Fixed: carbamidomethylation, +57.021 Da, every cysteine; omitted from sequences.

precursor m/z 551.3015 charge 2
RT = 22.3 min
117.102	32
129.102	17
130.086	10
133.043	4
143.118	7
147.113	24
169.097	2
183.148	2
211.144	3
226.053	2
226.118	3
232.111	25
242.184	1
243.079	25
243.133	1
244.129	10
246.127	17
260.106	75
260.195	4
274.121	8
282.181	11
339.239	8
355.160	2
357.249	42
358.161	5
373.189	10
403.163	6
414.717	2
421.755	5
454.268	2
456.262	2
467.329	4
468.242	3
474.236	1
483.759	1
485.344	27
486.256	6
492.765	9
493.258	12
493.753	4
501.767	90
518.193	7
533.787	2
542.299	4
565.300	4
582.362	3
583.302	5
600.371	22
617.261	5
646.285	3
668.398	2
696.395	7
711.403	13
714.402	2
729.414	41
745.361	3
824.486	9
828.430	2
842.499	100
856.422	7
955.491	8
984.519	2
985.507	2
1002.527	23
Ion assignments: y1-H2O 129.102 | y1-NH3 130.086 | imm C(cam) 133.043 | y1 147.113 | internal PI-CO 183.148 | internal PI 211.144 | a2 232.111 | y2-H2O 242.184 | internal LE 243.133 | internal DK 244.129 | internal CL-CO 246.127 | b2 260.106 | y2 260.195 | internal CL 274.121 | y3-H2O 339.239 | y3 357.249 | internal LED 358.161 | b3 373.189 | internal CLE 403.163 | y7++ 421.755 | internal DKPI 454.268 | y4 485.344 | internal LEDK 486.256 | y8-H2O++ 492.765 | y8-NH3++ 493.258 | y8++ 501.767 | internal CLED 518.193 | p-H2O++ 542.299 | y5-H2O 582.362 | y5 600.371 | b5 617.261 | y6-H2O 711.403 | y6 729.414 | b6 745.361 | y7-H2O 824.486 | y7 842.499 | b8 955.491 | y8-H2O 984.519 | y8-NH3 985.507 | y8 1002.527
First choice: VCLEDKPIK
Confidence: very high
Precursor error: -1.4 ppm
Share of listed intensity explained: 83%
Bond coverage: 8 of 8
Observed mass: 1100.588 Da
Stretches of unproven order: none

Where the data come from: The sample: run type: standard. Dissociation method: HCD. Material: synthetic peptides.